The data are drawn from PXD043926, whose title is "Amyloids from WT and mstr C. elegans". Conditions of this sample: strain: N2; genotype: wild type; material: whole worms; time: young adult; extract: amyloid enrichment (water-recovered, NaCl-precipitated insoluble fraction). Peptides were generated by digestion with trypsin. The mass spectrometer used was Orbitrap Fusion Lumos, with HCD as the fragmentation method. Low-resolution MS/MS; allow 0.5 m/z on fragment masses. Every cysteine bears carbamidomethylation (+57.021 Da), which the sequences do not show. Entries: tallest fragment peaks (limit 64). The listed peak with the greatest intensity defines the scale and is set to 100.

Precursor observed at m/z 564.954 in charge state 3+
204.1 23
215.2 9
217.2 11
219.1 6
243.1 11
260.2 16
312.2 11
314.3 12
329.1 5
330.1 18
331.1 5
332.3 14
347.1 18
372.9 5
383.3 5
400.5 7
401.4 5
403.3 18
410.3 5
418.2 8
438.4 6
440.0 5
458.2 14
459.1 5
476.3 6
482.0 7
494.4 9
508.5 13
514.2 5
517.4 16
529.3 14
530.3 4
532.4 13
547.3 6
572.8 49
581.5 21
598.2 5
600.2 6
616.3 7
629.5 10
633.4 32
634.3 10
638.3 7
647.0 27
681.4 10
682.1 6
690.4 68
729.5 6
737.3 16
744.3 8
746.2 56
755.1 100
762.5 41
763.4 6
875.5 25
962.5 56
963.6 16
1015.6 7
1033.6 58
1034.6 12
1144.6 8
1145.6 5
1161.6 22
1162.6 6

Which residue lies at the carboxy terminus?
K (lysine).

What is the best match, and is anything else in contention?
ALESMQASLETEAKGK
Probability: 99%
Alternatives: none

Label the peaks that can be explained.
204.1	y2
314.3	b3 or y3-18
332.3	y3
383.3	b4-18
403.3	y4
438.4	y8^2
482.0	y9^2
508.5	y10-18^2
517.4	y10^2
532.4	y5
581.5	y11^2 or b11^2
633.4	y6
634.3	y6 iso1
647.0	y12^2
681.4	b13^2 or y13-18^2
690.4	y13^2
755.1	y14^2
762.5	y7
763.4	y7 iso1
875.5	y8
962.5	y9
963.6	y9 iso1
1015.6	y10-18
1033.6	y10
1034.6	y10 iso1
1144.6	y11-17 or b11-17
1161.6	y11 or b11

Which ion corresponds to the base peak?
What appears at m/z 755.1 is y14^2, namely the last 14 residues (ESMQASLETEAKGK), charge 2+.

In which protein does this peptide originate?
Myosin-4 (unc-54, P02566), residues 1602 to 1617.

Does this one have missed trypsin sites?
After K14; 1 in total.